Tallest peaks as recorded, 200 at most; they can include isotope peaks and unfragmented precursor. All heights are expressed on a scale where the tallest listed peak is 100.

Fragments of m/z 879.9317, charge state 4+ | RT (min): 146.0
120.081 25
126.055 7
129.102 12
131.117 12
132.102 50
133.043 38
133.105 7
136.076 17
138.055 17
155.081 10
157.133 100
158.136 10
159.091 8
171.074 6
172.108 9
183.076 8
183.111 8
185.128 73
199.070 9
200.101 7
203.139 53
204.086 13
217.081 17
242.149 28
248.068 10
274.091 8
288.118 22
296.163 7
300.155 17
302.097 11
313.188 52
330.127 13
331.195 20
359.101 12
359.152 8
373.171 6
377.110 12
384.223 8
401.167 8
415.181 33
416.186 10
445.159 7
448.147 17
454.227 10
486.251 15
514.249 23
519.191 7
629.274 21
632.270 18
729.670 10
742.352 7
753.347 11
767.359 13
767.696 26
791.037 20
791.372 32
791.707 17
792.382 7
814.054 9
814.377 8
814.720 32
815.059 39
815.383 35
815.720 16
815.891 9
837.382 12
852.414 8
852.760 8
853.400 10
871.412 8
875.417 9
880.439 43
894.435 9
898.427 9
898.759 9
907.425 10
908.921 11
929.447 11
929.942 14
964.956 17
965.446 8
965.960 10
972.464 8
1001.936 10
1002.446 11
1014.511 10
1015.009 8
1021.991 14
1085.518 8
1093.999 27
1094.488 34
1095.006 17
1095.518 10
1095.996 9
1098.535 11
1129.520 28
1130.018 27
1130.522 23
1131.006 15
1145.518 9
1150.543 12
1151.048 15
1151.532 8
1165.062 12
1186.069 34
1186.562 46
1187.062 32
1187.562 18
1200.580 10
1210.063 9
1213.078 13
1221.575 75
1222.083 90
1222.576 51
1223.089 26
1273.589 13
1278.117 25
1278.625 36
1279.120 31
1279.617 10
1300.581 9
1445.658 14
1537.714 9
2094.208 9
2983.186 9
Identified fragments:
mz,ion
132.102,y1+ +I
203.139,y2+ +A
331.195,y3+ +Q
1210.063,y24++
185.128,b2+ +LA
300.155,b3+ +D
415.181,b4+ +D
514.249,b5+ +V
629.274,b6+ +D
742.352,b7+ +L
871.412,b8+ +E
1098.535,b10+ +QV
972.464,b18++
1093.999,b21++ +GAD
729.670,b21+++
1150.543,b22++ +L
767.359,b22+++
1186.069,b23++ +A
791.037,b23+++
1221.575,b24++ +A
814.720,b24+++
1278.117,b25++ +L
852.414,b25+++
313.188,y3-H2O+
1200.580,y12-NH3+
853.400,b8-H2O+
1213.078,b24-NH3++
157.133,a2+
486.251,a5+
875.417,precursor-H2O++++
172.108,internal QA-CO
199.070,internal SE-H2O
200.101,internal QA
217.081,internal SE
242.149,internal LQ
248.068,internal C(cam)S
288.118,internal SEA
302.097,internal ADD
330.127,internal DDV
359.101,internal C(cam)SE-H2O
377.110,internal C(cam)SE
384.223,internal AALQ
401.167,internal ADDV
445.159,internal DDVD
448.147,internal C(cam)SEA
133.043,C(cam) immonium
133.105,y1+ isotope
158.136,a2+ isotope
416.186,b4+ isotope
767.696,b22+++ isotope
791.372,b23+++ isotope
791.707,b23+++ 2nd isotope
815.059,b24+++ isotope
1151.048,b22++ isotope
1186.562,b23++ isotope
1187.062,b23++ 2nd isotope
1187.562,b23++ 3rd isotope
1222.083,b24++ isotope
1222.576,b24++ 2nd isotope
1278.625,b25++ isotope
1279.120,b25++ 2nd isotope
1279.617,b25++ 3rd isotope
Peptide matches: {"LADDVDLEQVANETHGHVGADLAALC(cam)SEAALQAI": "very high"}
Modifications: carbamidomethylation on C26; Chemical formula: C148H238N42O55S; Monoisotopic mass: 3515.6838 Da; Precursor error: +3.9 ppm; Bonds covered: 17 of 33; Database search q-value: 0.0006; Protein match: Transitional endoplasmic reticulum ATPase (VCP, P55072); Location: 390-423; Observed mass: 3515.698 Da; Cleavage: one end was not made by the enzyme

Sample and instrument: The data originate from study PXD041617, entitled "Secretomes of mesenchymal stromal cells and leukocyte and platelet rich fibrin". Origin (species): Homo sapiens. Sample conditions: material: L-PRF conditioned medium; extract: conditioned medium, 3 kDa ultrafiltration. Protein cleavage by trypsin. Peptides were fragmented with HCD and the spectra were recorded on LTQ Orbitrap Elite.